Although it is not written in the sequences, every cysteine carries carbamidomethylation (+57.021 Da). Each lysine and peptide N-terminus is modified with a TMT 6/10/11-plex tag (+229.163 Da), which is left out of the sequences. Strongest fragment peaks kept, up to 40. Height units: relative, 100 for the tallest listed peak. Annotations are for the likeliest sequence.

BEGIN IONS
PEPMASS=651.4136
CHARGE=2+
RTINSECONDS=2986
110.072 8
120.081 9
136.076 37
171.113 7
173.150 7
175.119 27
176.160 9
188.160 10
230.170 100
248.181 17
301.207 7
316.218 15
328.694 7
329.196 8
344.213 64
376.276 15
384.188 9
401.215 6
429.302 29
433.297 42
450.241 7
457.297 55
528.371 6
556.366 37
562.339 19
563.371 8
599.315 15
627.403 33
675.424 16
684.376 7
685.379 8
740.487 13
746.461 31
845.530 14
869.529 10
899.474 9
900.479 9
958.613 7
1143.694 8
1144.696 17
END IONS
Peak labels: int VA = 171.113, tag ion = 230.170, a1+ = 316.218, b1+ = 344.213, y1+ = 376.276, a2+ = 429.302, y2+ = 433.297, b2+ = 457.297, a3+ = 528.371, b3+ = 556.366, y3+ = 562.339, b4+ = 627.403, y4+ = 675.424, b5+ = 740.487, y5+ = 746.461, y6+ = 845.530, b6+ = 869.529, y7+ = 958.613
Shortlist: {"NLVALEGK": 0.99}
Calculated monoisotopic mass: 1300.8120 Da
Error: +0.5 ppm
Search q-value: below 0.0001
Species: Synechococcus elongatus
Neutral mass: 1300.813 Da
Order not fixed by the main ion series: none

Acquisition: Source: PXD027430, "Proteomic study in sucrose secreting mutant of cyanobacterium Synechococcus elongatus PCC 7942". Organism(s): Synechococcus elongatus PCC 7942 = FACHB-805. Conditions of this sample: strain: PCC 7942. Digest: trypsin. The instrument in this experiment was Q Exactive HF.